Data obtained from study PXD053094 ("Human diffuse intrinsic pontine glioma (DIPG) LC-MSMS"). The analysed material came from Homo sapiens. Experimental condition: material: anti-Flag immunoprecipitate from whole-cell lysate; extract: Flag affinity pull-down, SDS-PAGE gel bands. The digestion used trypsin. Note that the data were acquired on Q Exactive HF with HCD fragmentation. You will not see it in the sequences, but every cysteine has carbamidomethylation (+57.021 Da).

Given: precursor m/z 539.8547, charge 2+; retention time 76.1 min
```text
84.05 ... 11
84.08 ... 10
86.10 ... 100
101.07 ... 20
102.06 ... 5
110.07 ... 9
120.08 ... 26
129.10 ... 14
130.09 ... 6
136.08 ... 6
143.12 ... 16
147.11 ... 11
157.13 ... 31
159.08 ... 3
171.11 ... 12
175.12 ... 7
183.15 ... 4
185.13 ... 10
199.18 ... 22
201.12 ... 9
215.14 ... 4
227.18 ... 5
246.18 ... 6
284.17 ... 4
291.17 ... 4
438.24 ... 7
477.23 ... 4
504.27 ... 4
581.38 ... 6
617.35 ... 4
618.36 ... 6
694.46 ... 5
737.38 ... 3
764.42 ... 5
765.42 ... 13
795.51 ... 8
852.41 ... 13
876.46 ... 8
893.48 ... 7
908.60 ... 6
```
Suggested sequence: AVLTILLAHK
ID confidence: almost certain
Mods: none
Formula: C51H91N13O12
Monoisotopic mass: 1077.6910 Da
Bond coverage: 6 of 9
Protein match: Zinc finger C3HC-type protein 1 (ZC3HC1, Q86WB0)
Residues: 460-469
Protein's organism: Homo sapiens
Explained peaks:
84.08	Imm-K-NH3
86.10	Imm-L/I
110.07	Imm-H
129.10	y1-H2O+
130.09	y1-NH3+
143.12	a2+
147.11	y1+
157.13	internal LA-CO
171.11	b2+
185.13	internal LA
199.18	internal IL-CO
215.14	internal LT
227.18	internal IL
284.17	y2+
581.38	y5+
694.46	y6+
795.51	y7+
908.60	y8+